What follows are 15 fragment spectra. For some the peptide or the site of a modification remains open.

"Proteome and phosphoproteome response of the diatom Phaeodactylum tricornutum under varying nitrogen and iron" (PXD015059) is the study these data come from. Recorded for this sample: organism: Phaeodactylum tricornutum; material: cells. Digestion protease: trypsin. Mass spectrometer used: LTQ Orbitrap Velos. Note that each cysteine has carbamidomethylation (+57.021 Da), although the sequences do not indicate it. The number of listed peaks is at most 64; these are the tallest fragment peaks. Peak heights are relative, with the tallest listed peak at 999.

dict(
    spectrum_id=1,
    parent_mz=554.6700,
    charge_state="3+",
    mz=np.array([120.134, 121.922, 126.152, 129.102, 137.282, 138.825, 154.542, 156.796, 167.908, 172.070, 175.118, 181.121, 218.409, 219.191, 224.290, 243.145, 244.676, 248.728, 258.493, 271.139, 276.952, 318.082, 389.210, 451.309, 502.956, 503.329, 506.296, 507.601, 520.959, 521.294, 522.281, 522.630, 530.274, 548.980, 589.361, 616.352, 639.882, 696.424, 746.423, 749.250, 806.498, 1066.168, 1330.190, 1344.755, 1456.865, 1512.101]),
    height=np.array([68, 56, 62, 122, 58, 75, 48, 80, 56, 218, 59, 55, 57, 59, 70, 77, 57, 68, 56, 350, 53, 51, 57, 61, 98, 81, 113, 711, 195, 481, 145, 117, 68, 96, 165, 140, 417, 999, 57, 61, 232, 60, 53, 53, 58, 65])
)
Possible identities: {"NGVLTATAKPIHVGKR": "90%"}
Theoretical neutral mass: 1660.9737 Da
Precursor neutral mass: 1660.988 Da
Annotated peaks: 696.42 (y13^2+) | 639.88 (y12^2+) | 271.14 (b3) | 806.50 (y7) | 172.07 (b2) | 589.36 (y11^2+) | 548.98 (p-17^3+) | 243.15 (a3) | 175.12 (y1)

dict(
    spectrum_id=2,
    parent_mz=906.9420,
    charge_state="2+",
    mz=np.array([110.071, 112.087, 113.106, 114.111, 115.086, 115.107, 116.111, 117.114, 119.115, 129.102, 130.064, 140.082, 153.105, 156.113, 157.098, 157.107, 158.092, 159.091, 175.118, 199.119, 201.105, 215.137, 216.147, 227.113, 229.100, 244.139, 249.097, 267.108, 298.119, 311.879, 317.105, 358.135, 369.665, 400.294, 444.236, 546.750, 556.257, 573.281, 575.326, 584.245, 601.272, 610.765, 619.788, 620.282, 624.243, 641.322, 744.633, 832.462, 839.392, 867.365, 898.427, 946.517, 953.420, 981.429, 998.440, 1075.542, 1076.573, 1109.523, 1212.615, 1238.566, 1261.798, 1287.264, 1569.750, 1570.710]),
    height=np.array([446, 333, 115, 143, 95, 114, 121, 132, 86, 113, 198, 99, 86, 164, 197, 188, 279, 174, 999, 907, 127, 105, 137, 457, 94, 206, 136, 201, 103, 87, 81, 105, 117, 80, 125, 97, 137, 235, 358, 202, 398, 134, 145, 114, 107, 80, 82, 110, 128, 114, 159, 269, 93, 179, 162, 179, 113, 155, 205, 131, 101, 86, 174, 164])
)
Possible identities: {"RSPMEHENKEWTLR": "99%"}
Theoretical neutral mass: 1811.8737 Da
Precursor neutral mass: 1811.869 Da
Annotated peaks: 175.12 (y1) | 227.11 (b2-17) | 110.07 (imm H) | 601.27 (b5) | 575.33 (y4) | 112.09 (imm R-17) | 158.09 (y1-17) | 946.52 (y7) | 573.28 (a5) | 244.14 (b2) | 1212.62 (y9) | 584.25 (b5-17) | 267.11 (internal-EH) | 157.11 (y1-18) | 981.43 (b8) | 1075.54 (y8) | 1569.75 (y12) | 159.09 (imm W) | 898.43 (p-17^2+) | 1109.52 (b9) | 619.79 (b10^2+) | 216.15 (a2) | 249.10 (internal-EH-18) | 1238.57 (b10) | 201.11 (internal-PM-28) | 867.37 (b7) | 832.46 (y6) | 624.24 (internal-PMEHE) | 215.14 (internal-TL) | 546.75 (b9-17^2+) | 229.10 (internal-PM) | 953.42 (a8)

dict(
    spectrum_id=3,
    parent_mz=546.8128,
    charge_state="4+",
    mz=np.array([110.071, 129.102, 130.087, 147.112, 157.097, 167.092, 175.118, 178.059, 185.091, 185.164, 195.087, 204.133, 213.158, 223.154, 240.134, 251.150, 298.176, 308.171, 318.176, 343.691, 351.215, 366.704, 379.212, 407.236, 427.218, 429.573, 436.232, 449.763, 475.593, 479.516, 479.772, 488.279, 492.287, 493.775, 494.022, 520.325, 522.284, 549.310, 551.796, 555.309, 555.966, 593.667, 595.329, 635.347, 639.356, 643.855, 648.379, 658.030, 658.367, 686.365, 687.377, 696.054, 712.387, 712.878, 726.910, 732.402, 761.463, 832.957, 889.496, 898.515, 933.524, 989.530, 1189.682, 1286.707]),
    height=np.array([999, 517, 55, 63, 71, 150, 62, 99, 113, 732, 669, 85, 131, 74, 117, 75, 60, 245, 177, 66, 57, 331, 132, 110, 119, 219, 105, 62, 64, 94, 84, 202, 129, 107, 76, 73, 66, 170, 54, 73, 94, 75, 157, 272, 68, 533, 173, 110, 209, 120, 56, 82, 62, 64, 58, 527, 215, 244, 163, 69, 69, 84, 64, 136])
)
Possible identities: {"VIGHIGAIHPSLEKPFGLNGK": "99%"}
Theoretical neutral mass: 2183.2215 Da
Precursor neutral mass: 2183.222 Da
Annotated peaks: 110.07 (imm H) | 185.16 (a2) | 195.09 (internal-GH) | 643.86 (y12^2+) | 732.40 (y7) | 129.10 (y1-18) | 366.70 (y7^2+) | 635.35 (y6) | 308.17 (internal-IGH) | 832.96 (y16^2+) | 429.57 (y12^3+) | 761.46 (b8) | 658.37 (y19^3+ isotope) | 488.28 (y5) | 318.18 (y3) | 648.38 (b7) | 889.50 (y17^2+) | 595.33 (y11^2+) | 167.09 (internal-GH-28) | 1286.71 (y12) | 213.16 (b2) | 427.22 (internal-PSLE) | 185.09 (internal-PS) | 407.24 (b4) | 658.03 (y19^3+) | 493.78 (y19^4+) | 479.52 (y18^4+) | 204.13 (y2) | 989.53 (y9) | 494.02 (y19^4+ isotope) | 251.15 (internal-HI) | 223.15 (internal-HI-28) | 555.31 (internal-PSLEK) | 520.33 (b5) | 157.10 (internal-PS-28) | 898.52 (b9) | 147.11 (y1) | 712.39 (y13^2+) | 449.76 (b9^2+) | 298.18 (internal-PSL) | 726.91 (b14^2+) | 130.09 (y1-17)

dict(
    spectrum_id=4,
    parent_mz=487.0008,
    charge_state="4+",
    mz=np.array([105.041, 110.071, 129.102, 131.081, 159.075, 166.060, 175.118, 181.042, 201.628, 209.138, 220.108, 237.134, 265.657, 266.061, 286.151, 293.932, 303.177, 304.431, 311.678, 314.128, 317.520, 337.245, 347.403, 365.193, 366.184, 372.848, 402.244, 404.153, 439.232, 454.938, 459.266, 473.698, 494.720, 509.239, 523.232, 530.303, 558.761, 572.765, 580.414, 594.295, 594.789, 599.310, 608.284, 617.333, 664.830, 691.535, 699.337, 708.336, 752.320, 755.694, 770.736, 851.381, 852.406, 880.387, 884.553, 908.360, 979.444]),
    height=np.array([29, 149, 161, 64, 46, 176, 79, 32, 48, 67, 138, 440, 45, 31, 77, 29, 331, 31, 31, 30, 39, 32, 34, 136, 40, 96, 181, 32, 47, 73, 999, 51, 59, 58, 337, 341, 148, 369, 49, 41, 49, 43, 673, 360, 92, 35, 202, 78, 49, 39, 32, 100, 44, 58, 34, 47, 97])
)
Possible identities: {"VHQGYEHHGVALSAGVQR": "99%"}
Theoretical neutral mass: 1943.9714 Da
Precursor neutral mass: 1943.974 Da
Annotated peaks: 459.27 (y4) | 608.28 (b11^2+) | 237.13 (b2) | 572.77 (b10^2+) | 617.33 (y6) | 530.30 (y5) | 523.23 (b9^2+) | 303.18 (y2) | 699.34 (b13-18^2+) | 402.24 (y3) | 110.07 (imm H) | 365.19 (b3) | 851.38 (b7) | 664.83 (b12^2+) | 175.12 (y1) | 708.34 (b13^2+) | 286.15 (y2-17) | 209.14 (a2) | 131.08 (internal-SA-28) | 494.72 (b8^2+) | 201.63 (y3^2+) | 159.08 (internal-SA) | 265.66 (y5^2+)

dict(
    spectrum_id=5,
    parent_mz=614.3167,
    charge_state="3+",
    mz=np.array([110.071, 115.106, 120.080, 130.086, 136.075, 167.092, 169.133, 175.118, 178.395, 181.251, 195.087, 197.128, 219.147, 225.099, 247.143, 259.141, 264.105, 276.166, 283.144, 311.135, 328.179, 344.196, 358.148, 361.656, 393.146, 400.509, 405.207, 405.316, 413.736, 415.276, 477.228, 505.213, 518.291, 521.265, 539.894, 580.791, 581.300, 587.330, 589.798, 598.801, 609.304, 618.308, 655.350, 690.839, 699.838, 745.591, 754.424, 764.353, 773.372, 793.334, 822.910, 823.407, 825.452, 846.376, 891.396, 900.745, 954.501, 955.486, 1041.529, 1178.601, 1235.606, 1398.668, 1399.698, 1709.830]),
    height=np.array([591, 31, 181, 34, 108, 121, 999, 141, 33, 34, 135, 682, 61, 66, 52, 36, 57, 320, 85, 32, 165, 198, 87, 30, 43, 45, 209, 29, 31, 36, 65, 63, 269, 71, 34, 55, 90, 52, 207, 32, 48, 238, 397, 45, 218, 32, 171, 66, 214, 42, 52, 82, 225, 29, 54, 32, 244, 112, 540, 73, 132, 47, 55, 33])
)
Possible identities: {"VPVFYGHSEAVHIETR": "99%"}
Theoretical neutral mass: 1839.9268 Da
Precursor neutral mass: 1839.928 Da
Annotated peaks: 169.13 (a2) | 197.13 (b2) | 110.07 (imm H) | 1041.53 (y9) | 655.35 (y5) | 276.17 (y2) | 518.29 (y4) | 954.50 (y8) | 618.31 (y11^2+) | 825.45 (y7) | 699.84 (y12^2+) | 773.37 (y13^2+) | 405.21 (y3) | 589.80 (y10^2+) | 344.20 (internal-PVF) | 120.08 (imm F) | 754.42 (y6) | 328.18 (y5^2+) | 175.12 (y1) | 195.09 (internal-GH) | 1235.61 (y11) | 167.09 (internal-GH-28) | 136.08 (imm Y) | 358.15 (internal-YGH) | 823.41 (y14^2+ isotope) | 1178.60 (y10) | 521.27 (y9^2+) | 225.10 (internal-HS) | 219.15 (internal-VF-28) | 580.79 (y10-18^2+) | 822.91 (y14^2+) | 247.14 (internal-VF) | 609.30 (y11-18^2+) | 1398.67 (y12) | 690.84 (y12-18^2+) | 259.14 (y2-17)

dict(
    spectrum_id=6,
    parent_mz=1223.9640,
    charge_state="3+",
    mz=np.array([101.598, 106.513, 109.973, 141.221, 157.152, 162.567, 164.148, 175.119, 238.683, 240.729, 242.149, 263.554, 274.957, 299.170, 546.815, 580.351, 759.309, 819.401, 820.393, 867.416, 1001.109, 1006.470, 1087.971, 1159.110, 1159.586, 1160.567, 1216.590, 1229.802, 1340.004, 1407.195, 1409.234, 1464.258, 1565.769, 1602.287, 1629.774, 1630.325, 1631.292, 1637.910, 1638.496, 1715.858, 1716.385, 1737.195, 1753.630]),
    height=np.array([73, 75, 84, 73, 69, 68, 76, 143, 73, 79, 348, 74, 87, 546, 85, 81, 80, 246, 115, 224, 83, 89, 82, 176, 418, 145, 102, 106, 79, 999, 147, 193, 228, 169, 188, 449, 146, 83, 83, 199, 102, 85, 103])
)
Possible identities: {"IQGIGAGFIPGNLDIELIDRVETVTNDEAIEMAR": "90%"}
Theoretical neutral mass: 3668.8720 Da
Precursor neutral mass: 3668.870 Da
Annotated peaks: 1407.20 (y25^2+) | 299.17 (b3) | 242.15 (b2) | 819.40 (y7) | 1565.77 (y28^2+) | 867.42 (y15^2+) | 1715.86 (y15-18) | 1159.11 (y20^2+) | 175.12 (y1) | 1216.59 (y21^2+)

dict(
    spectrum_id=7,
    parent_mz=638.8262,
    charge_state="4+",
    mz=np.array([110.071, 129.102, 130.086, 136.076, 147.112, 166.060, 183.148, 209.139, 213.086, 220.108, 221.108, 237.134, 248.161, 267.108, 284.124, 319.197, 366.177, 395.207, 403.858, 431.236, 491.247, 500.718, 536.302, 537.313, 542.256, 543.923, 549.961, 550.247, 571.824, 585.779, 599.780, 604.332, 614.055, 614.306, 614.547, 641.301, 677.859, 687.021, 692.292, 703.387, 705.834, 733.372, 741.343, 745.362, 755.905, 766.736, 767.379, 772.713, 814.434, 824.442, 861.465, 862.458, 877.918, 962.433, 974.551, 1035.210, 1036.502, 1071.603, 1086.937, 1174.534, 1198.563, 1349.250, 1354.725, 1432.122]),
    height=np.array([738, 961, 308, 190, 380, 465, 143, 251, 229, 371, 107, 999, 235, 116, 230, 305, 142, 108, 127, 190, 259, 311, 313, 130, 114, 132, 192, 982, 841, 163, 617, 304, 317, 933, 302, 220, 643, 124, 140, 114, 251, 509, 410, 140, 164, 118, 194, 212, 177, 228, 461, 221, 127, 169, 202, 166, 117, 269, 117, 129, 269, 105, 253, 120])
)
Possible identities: {"VHEQFYTHGVPDAPIKEIGDATK": "99%"}
Theoretical neutral mass: 2551.2707 Da
Precursor neutral mass: 2551.276 Da
Annotated peaks: 237.13 (b2) | 550.25 (b9^2+) | 129.10 (y1-18) | 571.82 (y11^2+) | 110.07 (imm H) | 677.86 (y13^2+) | 599.78 (b10^2+) | 733.37 (y7) | 861.47 (y8) | 741.34 (b13^2+) | 147.11 (y1) | 614.06 (y22^4+) | 536.30 (y10^2+) | 130.09 (y1-17) | 319.20 (y3) | 604.33 (y6) | 1071.60 (y10) | 1198.56 (b10) | 491.25 (y5) | 1354.73 (y13) | 209.14 (a2) | 705.83 (b12^2+) | 248.16 (y2) | 284.12 (internal-PDA) | 213.09 (internal-PD) | 824.44 (y16^2+) | 641.30 (b5) | 772.71 (y21^3+) | 974.55 (y9) | 549.96 (y16^3+) | 136.08 (imm Y) | 431.24 (y8^2+) | 755.91 (y15^2+) | 366.18 (b3) | 745.36 (b20^3+) | 687.02 (y19^3+) | 267.11 (internal-HE)

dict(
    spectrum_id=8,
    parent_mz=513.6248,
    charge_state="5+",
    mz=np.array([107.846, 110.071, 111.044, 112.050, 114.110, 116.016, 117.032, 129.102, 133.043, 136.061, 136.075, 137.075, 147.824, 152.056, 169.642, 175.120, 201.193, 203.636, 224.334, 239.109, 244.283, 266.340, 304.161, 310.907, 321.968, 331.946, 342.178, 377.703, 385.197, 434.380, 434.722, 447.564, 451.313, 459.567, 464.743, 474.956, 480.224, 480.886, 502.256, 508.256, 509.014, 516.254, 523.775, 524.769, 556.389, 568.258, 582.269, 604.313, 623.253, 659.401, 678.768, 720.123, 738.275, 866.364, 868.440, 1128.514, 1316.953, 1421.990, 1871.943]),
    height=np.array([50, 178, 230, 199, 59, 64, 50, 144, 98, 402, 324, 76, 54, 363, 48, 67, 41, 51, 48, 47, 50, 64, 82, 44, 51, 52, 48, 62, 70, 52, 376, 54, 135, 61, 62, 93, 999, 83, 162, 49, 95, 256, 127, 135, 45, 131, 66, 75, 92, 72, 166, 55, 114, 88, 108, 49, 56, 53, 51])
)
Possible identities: {"HYRPTVNYCQDTYKNDSCDK": "90%"}
Theoretical neutral mass: 2563.0856 Da
Precursor neutral mass: 2563.088 Da
Annotated peaks: 434.72 (b7^2+) | 136.08 (imm Y) | 516.25 (b8^2+) | 110.07 (imm H) | 678.77 (y11-17^2+) | 129.10 (y1-18) | 738.28 (y6) | 868.44 (b7) | 133.04 (imm C(cam)) | 623.25 (y10^2+) | 866.36 (y7) | 377.70 (b6^2+)

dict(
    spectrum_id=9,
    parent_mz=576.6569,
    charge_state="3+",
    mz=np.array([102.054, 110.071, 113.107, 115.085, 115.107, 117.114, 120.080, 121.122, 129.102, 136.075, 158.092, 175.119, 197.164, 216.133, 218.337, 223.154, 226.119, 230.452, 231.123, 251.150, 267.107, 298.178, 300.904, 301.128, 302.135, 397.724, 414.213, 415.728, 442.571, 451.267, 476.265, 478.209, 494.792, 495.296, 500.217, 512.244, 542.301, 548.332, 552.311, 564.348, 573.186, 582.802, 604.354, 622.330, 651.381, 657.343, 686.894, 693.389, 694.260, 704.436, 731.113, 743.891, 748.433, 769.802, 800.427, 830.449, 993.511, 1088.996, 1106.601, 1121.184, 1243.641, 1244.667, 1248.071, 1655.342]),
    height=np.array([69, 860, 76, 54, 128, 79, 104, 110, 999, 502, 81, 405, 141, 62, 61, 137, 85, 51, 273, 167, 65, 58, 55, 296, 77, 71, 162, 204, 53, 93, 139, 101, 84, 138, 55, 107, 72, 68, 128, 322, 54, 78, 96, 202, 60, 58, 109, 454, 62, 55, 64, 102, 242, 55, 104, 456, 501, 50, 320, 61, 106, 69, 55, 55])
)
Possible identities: {"KLDKHLYHELYLR": "99%"}
Theoretical neutral mass: 1726.9519 Da
Precursor neutral mass: 1726.949 Da
Annotated peaks: 110.07 (imm H) | 136.08 (imm Y) | 993.51 (y7) | 830.45 (y6) | 693.39 (y5) | 175.12 (y1) | 564.35 (y4) | 1106.60 (y8) | 301.13 (internal-YH) | 415.73 (y6^2+) | 622.33 (y9^2+) | 251.15 (internal-HL) | 414.21 (internal-HLY) | 223.15 (internal-HL-28) | 1243.64 (y9) | 800.43 (y12^2+) | 743.89 (y11^2+) | 604.35 (b5-18) | 451.27 (y3) | 158.09 (y1-17) | 102.05 (imm E) | 267.11 (internal-HE)

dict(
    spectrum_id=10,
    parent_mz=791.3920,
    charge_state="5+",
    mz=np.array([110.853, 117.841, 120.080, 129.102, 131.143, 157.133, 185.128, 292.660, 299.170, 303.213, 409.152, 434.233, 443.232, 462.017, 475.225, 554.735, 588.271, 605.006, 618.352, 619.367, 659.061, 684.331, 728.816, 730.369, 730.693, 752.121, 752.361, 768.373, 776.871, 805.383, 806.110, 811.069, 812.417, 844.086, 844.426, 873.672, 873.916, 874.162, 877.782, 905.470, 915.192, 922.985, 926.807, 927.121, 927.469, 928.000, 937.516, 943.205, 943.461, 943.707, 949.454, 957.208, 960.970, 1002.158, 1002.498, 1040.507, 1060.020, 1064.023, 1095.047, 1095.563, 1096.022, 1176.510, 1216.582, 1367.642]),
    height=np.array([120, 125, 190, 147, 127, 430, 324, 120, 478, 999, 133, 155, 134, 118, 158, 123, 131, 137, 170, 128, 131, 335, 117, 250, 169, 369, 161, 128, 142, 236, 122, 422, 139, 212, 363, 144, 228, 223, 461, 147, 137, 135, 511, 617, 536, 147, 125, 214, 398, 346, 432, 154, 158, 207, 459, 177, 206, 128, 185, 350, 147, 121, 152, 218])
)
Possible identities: {"LANYMNKNPEFTVEIAGHASNVGKPEYNM(+15.99)VLSDKR": "90%"}
Theoretical neutral mass: 3951.9248 Da
Precursor neutral mass: 3951.924 Da
Annotated peaks: 303.21 (y2) | 926.81 (y25^3+) | 299.17 (b3) | 877.78 (y24^3+) | 1002.50 (y27^3+ isotope) | 949.45 (b8) | 157.13 (a2) | 811.07 (y22^3+) | 844.43 (y23^3+ isotope) | 684.33 (y11^2+) | 185.13 (b2) | 730.37 (y20^3+) | 873.92 (b15-18^2+) | 1367.64 (y11) | 844.09 (y23^3+) | 1002.16 (y27^3+) | 120.08 (imm F) | 1095.05 (y20^2+) | 618.35 (y5) | 475.23 (b8^2+) | 409.15 (internal-NYM) | 588.27 (b10^2+) | 768.37 (y13-17^2+)

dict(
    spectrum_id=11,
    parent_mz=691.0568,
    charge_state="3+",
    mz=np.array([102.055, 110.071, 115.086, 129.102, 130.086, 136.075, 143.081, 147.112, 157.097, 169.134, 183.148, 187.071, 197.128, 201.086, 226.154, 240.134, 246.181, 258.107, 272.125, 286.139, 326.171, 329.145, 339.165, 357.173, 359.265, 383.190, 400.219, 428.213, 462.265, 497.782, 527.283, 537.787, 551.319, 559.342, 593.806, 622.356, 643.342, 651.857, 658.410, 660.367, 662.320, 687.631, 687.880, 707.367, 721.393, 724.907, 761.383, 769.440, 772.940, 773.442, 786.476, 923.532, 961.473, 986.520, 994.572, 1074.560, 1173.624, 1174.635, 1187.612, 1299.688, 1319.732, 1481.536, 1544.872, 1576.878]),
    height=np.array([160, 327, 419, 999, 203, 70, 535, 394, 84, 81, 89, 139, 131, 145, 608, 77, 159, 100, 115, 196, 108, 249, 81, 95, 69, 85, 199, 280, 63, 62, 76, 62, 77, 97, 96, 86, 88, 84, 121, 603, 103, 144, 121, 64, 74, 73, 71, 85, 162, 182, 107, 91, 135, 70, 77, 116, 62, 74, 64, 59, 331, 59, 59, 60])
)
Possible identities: {"AAEGVVPKPLDAHQVAELVK": "99%"}
Theoretical neutral mass: 2070.1473 Da
Precursor neutral mass: 2070.149 Da
Annotated peaks: 129.10 (y1-18) | 226.15 (internal-PK) | 660.37 (y12^2+) | 143.08 (b2) | 115.09 (a2) | 147.11 (y1) | 1319.73 (y12) | 110.07 (imm H) | 428.21 (b5) | 329.15 (b4) | 130.09 (y1-17) | 400.22 (a5) | 286.14 (internal-EGV) | 773.44 (y14^2+ isotope) | 772.94 (y14^2+) | 102.06 (imm E) | 246.18 (y2) | 201.09 (internal-AE) | 187.07 (internal-EG) | 197.13 (internal-VP) | 658.41 (y6) | 272.13 (b3) | 326.17 (internal-PLD) | 786.48 (y7) | 662.32 (internal-PLDAHQ) | 258.11 (internal-AEG) | 559.34 (y5) | 357.17 (internal-AEGV) | 923.53 (y8) | 643.34 (b13^2+) | 622.36 (internal-PKPLDA) | 769.44 (y7-17) | 651.86 (y12-17^2+) | 157.10 (internal-GV) | 169.13 (internal-VP-28) | 994.57 (y9) | 551.32 (internal-PKPLD) | 527.28 (b6) | 359.27 (y3) | 707.37 (b14^2+) | 462.27 (y8^2+) | 497.78 (y9^2+) | 1544.87 (y14)

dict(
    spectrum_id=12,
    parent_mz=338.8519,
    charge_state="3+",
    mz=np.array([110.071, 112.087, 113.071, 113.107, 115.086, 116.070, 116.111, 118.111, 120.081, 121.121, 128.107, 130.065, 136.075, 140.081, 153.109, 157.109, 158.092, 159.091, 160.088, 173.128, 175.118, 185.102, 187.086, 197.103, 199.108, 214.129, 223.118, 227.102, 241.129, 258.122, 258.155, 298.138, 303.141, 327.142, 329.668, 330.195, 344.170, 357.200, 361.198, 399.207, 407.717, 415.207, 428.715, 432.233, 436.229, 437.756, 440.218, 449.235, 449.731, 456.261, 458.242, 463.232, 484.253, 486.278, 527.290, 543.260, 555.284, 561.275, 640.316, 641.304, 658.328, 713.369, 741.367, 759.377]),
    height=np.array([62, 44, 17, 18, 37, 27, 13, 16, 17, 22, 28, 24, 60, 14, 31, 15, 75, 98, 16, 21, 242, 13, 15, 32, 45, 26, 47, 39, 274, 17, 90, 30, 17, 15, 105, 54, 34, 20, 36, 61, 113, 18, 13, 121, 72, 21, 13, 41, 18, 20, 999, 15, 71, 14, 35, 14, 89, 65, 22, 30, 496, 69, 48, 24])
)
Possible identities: {"VTRPEAWR": "90%"}
Theoretical neutral mass: 1013.5407 Da
Precursor neutral mass: 1013.534 Da
Annotated peaks: 458.24 (y7^2+) | 658.33 (y5) | 175.12 (y1) | 432.23 (y3) | 407.72 (y6^2+) | 329.67 (y5^2+) | 159.09 (imm W) | 258.16 (internal-TR) | 158.09 (y1-17) | 484.25 (internal-TRPE) | 561.28 (y4) | 399.21 (y6-17^2+) | 199.11 (internal-PE-28) | 112.09 (imm R-17) | 449.24 (y7-18^2+) | 227.10 (internal-PE) | 361.20 (y2) | 344.17 (y2-17) | 641.30 (y5-17) | 298.14 (internal-PEA) | 640.32 (y5-18) | 173.13 (a2) | 415.21 (y3-17) | 449.73 (y7-17^2+) | 258.12 (internal-AW) | 157.11 (y1-18) | 543.26 (y4-18)

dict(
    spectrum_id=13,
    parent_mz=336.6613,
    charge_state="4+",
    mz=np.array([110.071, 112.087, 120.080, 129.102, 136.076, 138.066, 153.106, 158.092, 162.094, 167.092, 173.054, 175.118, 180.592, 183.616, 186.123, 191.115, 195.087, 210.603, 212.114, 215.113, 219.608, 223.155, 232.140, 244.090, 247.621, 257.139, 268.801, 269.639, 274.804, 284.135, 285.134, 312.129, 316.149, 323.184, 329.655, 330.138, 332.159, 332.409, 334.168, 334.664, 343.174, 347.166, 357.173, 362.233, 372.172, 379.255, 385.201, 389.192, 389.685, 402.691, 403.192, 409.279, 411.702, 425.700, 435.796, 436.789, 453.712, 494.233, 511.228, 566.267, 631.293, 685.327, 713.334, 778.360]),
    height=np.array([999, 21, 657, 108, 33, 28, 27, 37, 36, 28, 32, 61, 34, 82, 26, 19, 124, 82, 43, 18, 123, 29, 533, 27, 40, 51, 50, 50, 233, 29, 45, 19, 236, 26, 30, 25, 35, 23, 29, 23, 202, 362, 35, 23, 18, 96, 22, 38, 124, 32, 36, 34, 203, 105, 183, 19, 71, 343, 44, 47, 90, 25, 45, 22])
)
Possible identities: {"HGKDGAFHFDGR": "99%"}
Theoretical neutral mass: 1342.6167 Da
Precursor neutral mass: 1342.616 Da
Annotated peaks: 110.07 (imm H) | 120.08 (imm F) | 232.14 (y2) | 347.17 (y3) | 494.23 (y4) | 316.15 (y5^2+) | 195.09 (b2) | 389.69 (y6^2+) | 219.61 (b4^2+) | 425.70 (b8^2+) | 631.29 (y5) | 210.60 (b4-18^2+) | 453.71 (y8^2+) | 175.12 (y1) | 257.14 (internal-FH-28) | 566.27 (b6) | 713.33 (b7) | 285.13 (internal-FH) | 511.23 (y9^2+) | 247.62 (y4^2+) | 158.09 (y1-17) | 162.09 (b3^2+) | 332.16 (p-18^4+) | 357.17 (b7^2+) | 173.05 (internal-DG) | 284.14 (b8^3+) | 167.09 (a2) | 244.09 (internal-DGA) | 186.12 (internal-GK) | 323.18 (b3) | 330.14 (y3-17) | 332.41 (p-18^4+ isotope) | 778.36 (y6) | 112.09 (imm R-17) | 215.11 (y2-17)

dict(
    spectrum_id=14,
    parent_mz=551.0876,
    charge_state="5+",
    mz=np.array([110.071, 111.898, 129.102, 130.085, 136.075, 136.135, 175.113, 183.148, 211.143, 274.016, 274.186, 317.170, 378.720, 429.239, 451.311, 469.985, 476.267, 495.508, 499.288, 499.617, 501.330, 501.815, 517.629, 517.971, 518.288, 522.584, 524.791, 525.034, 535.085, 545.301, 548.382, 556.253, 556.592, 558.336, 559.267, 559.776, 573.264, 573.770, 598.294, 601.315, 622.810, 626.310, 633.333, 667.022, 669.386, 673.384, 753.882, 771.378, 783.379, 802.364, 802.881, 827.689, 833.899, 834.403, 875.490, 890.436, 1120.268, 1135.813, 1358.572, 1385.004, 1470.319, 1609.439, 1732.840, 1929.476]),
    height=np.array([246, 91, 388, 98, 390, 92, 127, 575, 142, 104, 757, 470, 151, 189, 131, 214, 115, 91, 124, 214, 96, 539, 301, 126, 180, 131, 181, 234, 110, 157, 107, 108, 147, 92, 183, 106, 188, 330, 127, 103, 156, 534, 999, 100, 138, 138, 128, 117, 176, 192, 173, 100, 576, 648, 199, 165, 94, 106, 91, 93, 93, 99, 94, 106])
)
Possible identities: {"KKDSLTTTPITTNASHEGHVPFDVR": "90%"}
Theoretical neutral mass: 2750.3988 Da
Precursor neutral mass: 2750.402 Da
Annotated peaks: 633.33 (y5) | 274.19 (y2) | 834.40 (y15^2+ isotope) | 833.90 (y15^2+) | 626.31 (y17^3+) | 317.17 (y5^2+) | 129.10 (b2^2+) | 110.07 (imm H) | 875.49 (b8) | 429.24 (b8-18^2+) | 783.38 (y14^2+) | 890.44 (y16^2+) | 378.72 (b7-18^2+) | 673.38 (b6) | 522.58 (y14^3+)

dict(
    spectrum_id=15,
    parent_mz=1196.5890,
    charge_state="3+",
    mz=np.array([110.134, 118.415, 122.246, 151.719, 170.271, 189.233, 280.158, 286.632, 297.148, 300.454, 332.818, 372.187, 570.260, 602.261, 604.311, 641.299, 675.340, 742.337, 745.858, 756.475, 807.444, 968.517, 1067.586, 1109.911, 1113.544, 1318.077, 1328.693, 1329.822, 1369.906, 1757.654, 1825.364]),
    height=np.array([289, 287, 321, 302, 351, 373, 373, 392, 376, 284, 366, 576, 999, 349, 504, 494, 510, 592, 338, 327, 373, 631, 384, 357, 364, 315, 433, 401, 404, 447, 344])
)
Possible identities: {"FGVSAAAAVVSGGGEAAAAVEEQTEFNVILTAHGDNK": "60%", "another sequence or form": "40%"}
Precursor neutral mass: 3586.745 Da
Annotated peaks: 570.26 (y5) | 968.52 (y9) | 742.34 (y7) | 675.34 (b8) | 604.31 (b7) | 641.30 (y6) | 1328.69 (y12) | 1067.59 (y10)